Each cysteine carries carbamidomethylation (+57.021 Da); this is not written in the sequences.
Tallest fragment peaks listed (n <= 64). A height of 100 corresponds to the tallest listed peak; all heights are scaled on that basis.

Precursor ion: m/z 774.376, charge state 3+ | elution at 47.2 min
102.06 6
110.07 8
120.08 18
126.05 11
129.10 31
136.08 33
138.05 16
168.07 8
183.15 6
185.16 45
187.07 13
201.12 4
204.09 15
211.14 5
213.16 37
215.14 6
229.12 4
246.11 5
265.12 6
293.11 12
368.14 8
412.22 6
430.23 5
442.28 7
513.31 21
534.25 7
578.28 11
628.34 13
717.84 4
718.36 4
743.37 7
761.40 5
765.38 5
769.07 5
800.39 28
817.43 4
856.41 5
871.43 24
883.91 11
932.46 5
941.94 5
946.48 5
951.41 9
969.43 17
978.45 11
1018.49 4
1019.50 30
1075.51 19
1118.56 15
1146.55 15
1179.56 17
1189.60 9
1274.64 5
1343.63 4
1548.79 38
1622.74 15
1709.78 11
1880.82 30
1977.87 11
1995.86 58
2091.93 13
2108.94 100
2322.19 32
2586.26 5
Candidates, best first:
  LVIDNGSGMCKAGFAGDDAPRAV: 99%
Formula: C97H157N29O33S2
Monoisotopic mass: 2320.0940 Da
Intensity explained: 54%
Taxon: Mus musculus
Measured neutral mass: 2320.106 Da
Order not fixed by the main ion series: L1-V2, G8-M9, P20-V23
Peak identities: y(21) (2108.94), y(20) (1995.86), a(2) (185.16), b(2) (213.16), y(19) (1880.82), y(8) (800.39), y(9) (871.43), y(5) (513.31), y(11) (1075.51), Imm-F (120.08), y(16) (1622.74), y(12) (1146.55), y(6) (628.34), int DA (187.07), y(21)-NH3 (2091.93), y(18)^2+ (883.91), y(17) (1709.78), y(20)-H2O (1977.87), y(7) (743.37), y(4) (442.28), y(13) (1274.64), int ID-CO (201.12), y(10) (1018.49), y(14)^2+ (717.84), int ID (229.12)

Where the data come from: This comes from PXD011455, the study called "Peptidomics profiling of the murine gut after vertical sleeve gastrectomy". The sample originates from Mus musculus. Experimental condition: extract: 80% acetonitrile supernatant, HLB solid phase extraction, reduced and alkylated peptides. Was there a digestion step? No, the peptides were measured without protease treatment. Measurements were performed with Q Exactive as the instrument.